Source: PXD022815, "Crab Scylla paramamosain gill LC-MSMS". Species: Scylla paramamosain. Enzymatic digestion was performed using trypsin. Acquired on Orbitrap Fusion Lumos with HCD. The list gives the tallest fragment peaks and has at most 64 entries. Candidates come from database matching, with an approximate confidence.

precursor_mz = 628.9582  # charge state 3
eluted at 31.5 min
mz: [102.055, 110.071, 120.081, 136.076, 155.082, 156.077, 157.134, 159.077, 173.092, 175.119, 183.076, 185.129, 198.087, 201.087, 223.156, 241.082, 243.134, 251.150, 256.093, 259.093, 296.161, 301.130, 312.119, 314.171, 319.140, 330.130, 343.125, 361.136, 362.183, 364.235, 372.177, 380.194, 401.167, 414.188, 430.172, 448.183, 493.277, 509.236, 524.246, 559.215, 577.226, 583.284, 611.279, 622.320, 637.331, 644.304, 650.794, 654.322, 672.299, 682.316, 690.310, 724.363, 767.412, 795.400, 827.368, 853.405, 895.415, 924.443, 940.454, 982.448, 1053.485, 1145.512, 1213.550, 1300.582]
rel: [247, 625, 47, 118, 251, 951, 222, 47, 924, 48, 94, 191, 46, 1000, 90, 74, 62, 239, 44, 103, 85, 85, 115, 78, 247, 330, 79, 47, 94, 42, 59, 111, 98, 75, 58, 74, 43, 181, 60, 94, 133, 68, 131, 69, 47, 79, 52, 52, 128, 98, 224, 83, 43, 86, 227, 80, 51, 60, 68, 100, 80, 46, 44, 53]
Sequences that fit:
- AEEALASGSELHLEEYH - almost certain
Mods: none
Molecular formula: C81H121N21O31
Cleavages seen: 12 of 16
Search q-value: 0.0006
Measured neutral mass: 1883.853 Da
Specificity: one end was not made by the enzyme
Residues whose order the peaks leave open: A1-E2, L5-A6, G8-E10
Fragment ions:
y1 156.077
y2 319.140
y3 448.183
y4 577.226
y5 690.310
y6 827.368
y6++ 414.188
y7 940.454
y10 1213.550
y11 1300.582
y11++ 650.794
b2 201.087
b3 330.130
b4 401.167
y2-H2O 301.130
y3-H2O 430.172
y4-H2O 559.215
y5-H2O 672.299
b2-H2O 183.076
b3-H2O 312.119
a2 173.092
int(AL-CO) 157.134
int(AS) 159.077
int(AL) 185.129
int(LH-CO) 223.156
int(EE-H2O) 241.082
int(EL) 243.134
int(LH) 251.150
int(EE) 259.093
int(EAL-H2O) 296.161
int(EAL) 314.171
int(SGSE) 361.136
int(ELH-H2O) 362.183
int(LHL) 364.235
int(LEE) 372.177
int(ELH) 380.194
int(ELHL) 493.277
int(HLEE) 509.236
imm E 102.055
imm H 110.071
imm Y 136.076